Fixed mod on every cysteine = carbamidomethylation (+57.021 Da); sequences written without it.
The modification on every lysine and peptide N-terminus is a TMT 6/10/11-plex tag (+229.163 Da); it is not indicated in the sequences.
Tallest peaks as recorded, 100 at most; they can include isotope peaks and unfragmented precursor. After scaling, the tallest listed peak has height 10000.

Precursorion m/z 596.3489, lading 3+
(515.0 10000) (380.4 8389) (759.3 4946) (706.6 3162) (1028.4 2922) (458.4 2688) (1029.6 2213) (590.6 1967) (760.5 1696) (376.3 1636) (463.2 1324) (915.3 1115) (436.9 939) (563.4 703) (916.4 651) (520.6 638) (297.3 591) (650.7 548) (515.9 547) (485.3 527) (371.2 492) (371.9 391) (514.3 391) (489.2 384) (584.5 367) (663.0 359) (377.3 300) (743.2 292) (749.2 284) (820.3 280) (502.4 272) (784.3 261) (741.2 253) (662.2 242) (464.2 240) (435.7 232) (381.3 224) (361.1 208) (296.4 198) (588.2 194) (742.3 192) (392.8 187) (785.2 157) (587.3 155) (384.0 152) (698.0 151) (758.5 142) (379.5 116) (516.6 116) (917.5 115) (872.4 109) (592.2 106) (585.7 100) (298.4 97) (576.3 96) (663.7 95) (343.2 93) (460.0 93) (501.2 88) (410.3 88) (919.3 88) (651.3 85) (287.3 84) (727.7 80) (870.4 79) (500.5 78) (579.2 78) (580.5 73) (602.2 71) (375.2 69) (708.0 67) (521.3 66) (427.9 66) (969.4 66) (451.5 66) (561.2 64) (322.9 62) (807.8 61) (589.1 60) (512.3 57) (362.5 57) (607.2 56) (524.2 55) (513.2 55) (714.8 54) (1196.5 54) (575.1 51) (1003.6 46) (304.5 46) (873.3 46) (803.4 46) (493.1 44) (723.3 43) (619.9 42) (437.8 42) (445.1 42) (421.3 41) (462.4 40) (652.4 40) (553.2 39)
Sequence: MGAVPVMIPAQSK, 99%
Calculated monoisotopic mass: 1786.0251 Da
Bond coverage: 8 of 12
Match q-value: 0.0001
Protein match: Coxsackievirus and adenovirus receptor homolog (Cxadr, P97792)
Position in protein: 348-360
Order taken from the database: G2-A3, V4-V6, A10-Q11
Fragment matches:
| m/z | ion |
|---|---|
| 376.3 | y1 |
| 463.2 | y2 |
| 662.2 | y4 |
| 759.3 | y5 |
| 380.4 | y5++ |
| 436.9 | y6++ |
| 502.4 | y7++ |
| 361.1 | b1 |
| 489.2 | b3 |
| 784.3 | b6 |
| 915.3 | b7 |
| 458.4 | b7++ |
| 1028.4 | b8 |
| 515.0 | b8++ |
| 563.4 | b9++ |
| 663.0 | b11++ |
| 706.6 | b12++ |
| 590.6 | p-H2O+++ |
| 377.3 | y1 isotope |
| 464.2 | y2 isotope |
| 760.5 | y5 isotope |
| 785.2 | b6 isotope |
| 916.4 | b7 isotope |
| 1029.6 | b8 isotope |

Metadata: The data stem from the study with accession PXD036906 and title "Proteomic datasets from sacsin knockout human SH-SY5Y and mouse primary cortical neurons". This sample is of Mus musculus origin. Proteins were proteolysed with trypsin. The fragmentation method was CID. Fragment masses are of low resolution, good to about 0.5 m/z.